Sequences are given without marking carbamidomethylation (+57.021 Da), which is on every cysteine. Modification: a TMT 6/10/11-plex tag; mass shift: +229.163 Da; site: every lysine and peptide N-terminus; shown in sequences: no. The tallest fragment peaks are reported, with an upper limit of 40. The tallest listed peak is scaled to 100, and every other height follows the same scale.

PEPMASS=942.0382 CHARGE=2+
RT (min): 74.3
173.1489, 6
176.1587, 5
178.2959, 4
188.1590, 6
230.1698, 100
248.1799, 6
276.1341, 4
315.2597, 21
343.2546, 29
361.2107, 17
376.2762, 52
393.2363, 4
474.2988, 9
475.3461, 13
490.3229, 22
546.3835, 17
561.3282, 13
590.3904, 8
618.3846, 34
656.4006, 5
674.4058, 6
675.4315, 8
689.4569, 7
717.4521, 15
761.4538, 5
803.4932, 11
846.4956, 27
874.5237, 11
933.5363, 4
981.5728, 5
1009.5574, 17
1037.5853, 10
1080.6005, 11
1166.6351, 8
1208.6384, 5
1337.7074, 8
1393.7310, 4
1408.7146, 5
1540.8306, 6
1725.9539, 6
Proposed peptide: LFQVEYAQEAVK 99%
Modified residues: only the fixed ones
Elemental formula: C82[13C]8H141N17[15N]2O24
Calculated mass: 1882.0606 Da
Mass error: +0.7 ppm
Explained intensity: 82%
Bonds covered: 11 of 11
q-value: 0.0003
Measured neutral mass: 1882.062 Da
What each peak is:
376.28,y1+
475.35,y2+
546.38,y3+
675.43,y4+
803.49,y5+
874.52,y6+
1037.59,y7+
1166.64,y8+
1540.83,y11+
343.25,b1+
490.32,b2+
618.38,b3+
717.45,b4+
846.50,b5+
1009.56,b6+
1080.60,b7+
1208.64,b8+
1337.71,b9+
1408.71,b10+
315.26,a1+
590.39,a3+
689.46,a4+
933.54,prec-NH3++
276.13,int. FQ
230.17,cleaved tag

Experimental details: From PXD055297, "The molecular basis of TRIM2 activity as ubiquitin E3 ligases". Species listed for the study: Homo sapiens and Mus musculus. Conditions of this sample: method: TMT isobaric labelling, high pH reversed-phase fractionation, nanoLC-MS/MS DDA; fraction: fraction 3. Peptides were produced with trypsin as the protease. Precursors were fragmented using HCD.